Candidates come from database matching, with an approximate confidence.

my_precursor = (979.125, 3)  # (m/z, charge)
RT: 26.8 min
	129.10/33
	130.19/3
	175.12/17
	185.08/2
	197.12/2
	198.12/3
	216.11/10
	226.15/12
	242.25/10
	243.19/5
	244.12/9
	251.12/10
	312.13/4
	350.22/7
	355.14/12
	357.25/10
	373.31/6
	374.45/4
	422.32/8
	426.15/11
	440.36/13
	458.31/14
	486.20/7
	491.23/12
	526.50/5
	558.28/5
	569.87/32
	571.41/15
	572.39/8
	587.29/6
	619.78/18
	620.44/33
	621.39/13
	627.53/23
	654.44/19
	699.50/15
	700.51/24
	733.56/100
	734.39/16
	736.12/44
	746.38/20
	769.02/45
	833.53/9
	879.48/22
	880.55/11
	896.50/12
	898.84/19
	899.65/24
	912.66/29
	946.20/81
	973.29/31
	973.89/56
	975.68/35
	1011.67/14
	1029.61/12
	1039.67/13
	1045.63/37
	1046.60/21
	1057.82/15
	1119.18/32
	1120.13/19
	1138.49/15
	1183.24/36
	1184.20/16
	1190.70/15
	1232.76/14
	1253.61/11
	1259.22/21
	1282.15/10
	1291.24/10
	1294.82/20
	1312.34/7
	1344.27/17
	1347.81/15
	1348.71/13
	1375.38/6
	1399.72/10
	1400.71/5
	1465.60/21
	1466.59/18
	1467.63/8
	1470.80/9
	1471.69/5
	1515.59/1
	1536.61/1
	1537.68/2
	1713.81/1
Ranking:
* LKDTLKSQMPQEAPDDSGDMKEAMNR: 99%
Modifications: none; Calculated mass: 2934.3521 Da; Share of listed intensity explained: 61%; Bond coverage: 16 of 25; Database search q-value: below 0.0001; Protein match: Ankycorbin (Rai14, Q9EP71); Taxon: Mus musculus; Residues the ladder does not order: L1-K2, S7-Q8, P10-E12, P14-D15, G18-D19, M20-K21, A23-N25
Fragment ions: 175.12 [y1], 242.25 [b2], 350.22 [b6++], 357.25 [b3], 440.36 [b4-H2O or y7++], 458.31 [b4], 491.23 [y4], 526.50 [y9++], 569.87 [y10++], 571.41 [b5], 572.39 [b5 isotope], 620.44 [y5], 621.39 [y5 isotope], 627.53 [y11++], 699.50 [b6], 700.51 [b12++], 733.56 [y13++], 736.12 [b13++], 746.38 [y20+++], 769.02 [y14++], 879.48 [y7], 880.55 [y7 isotope], 896.50 [b8-H2O], 899.65 [b16++], 946.20 [y17++], 973.29 [prec-H2O+++], 1011.67 [y18++], 1045.63 [b9], 1046.60 [b9 isotope], 1119.18 [y20++], 1138.49 [y10], 1183.24 [y21++], 1253.61 [y11], 1347.81 [y24++], 1399.72 [b12], 1400.71 [b12 isotope], 1465.60 [y13], 1466.59 [y13 isotope], 1470.80 [b13], 1471.69 [b13 isotope], 1536.61 [y14]

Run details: Taxonomy: Mus musculus. Sample conditions: strain: TX1072 female embryonic stem cell line or derived clone; material: embryonic stem cell nuclear extract; extract: anti-FLAG immunoprecipitation, on-bead digest. The proteins were cleaved with trypsin. The instrument was Orbitrap Fusion, and the fragmentation method was HCD. Low-resolution MS/MS; allow 0.5 m/z on fragment masses.